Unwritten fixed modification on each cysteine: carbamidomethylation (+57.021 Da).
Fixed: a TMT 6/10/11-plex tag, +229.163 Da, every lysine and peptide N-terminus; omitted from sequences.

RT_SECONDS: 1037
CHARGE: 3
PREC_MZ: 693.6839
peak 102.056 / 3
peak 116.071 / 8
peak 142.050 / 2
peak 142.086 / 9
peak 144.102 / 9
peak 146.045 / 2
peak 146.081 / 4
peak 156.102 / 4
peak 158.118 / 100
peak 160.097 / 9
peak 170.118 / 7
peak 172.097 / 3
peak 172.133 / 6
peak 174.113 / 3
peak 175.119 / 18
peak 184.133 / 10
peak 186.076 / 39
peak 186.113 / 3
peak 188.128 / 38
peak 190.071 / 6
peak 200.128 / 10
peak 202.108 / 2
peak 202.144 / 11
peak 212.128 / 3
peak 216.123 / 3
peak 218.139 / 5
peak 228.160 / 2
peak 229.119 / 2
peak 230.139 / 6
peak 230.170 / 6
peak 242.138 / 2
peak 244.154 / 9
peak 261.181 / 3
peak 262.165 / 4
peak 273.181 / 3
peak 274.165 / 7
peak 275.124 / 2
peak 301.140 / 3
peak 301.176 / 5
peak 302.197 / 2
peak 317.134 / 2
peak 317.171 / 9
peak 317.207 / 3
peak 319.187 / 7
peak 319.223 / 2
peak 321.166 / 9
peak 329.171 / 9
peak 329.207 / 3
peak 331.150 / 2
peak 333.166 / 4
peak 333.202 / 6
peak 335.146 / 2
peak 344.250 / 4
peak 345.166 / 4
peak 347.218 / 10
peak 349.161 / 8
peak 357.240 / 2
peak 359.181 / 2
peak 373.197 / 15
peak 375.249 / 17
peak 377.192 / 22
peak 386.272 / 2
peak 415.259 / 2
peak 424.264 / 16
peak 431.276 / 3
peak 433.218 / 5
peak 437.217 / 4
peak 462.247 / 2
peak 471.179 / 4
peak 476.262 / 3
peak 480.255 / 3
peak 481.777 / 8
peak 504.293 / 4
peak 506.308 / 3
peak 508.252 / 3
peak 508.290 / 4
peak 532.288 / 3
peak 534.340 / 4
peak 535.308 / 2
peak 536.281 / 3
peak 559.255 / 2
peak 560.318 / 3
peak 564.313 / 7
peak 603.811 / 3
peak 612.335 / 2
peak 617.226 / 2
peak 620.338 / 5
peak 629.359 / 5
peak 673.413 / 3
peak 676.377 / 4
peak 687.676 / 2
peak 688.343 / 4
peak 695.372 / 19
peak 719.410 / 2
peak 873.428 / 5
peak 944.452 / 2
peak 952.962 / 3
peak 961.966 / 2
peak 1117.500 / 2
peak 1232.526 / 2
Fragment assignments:
  175.119 y1
  424.264 y5^2
  481.777 y6^2
  603.811 y8^2
  386.272 b1
  629.359 b3
  873.428 b5
  437.217 b5^2
  1117.500 b7
  559.255 b7^2
  1232.526 b8
  952.962 b12^2
  415.259 y5-18^2
  612.335 b3-17
  944.452 b12-17^2
  687.676 prec-18^3
  102.056 imm(E)
  230.170 tag ion
Candidate: RQDEDEDDSLKDR (prob. 90%)
Theoretical neutral mass: 2078.0282 Da | Explained intensity: 13% | Protein: FRY like transcription coactivator (Fryl, F8VQ05) | Taxon: Mus musculus | Observed mass: 2078.030 Da | Stretches of unproven order: Q2-D3, E4-D5, E6-D7, S9-D12

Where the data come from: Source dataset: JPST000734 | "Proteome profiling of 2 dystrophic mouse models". The specimen is from Mus musculus. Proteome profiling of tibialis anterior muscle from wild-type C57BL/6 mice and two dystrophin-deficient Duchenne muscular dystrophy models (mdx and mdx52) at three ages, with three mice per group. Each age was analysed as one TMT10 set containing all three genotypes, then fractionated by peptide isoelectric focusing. Sample conditions: strain: C57BL/6 background; material: tibialis anterior muscle; health: mixed: healthy and Duchenne muscular dystrophy models; multiplexed genotypes: wild type, mdx, mdx52 (3 mice each); fraction: IEF fraction 23. Protease used: trypsin. Data were collected with HCD fragmentation on Q Exactive.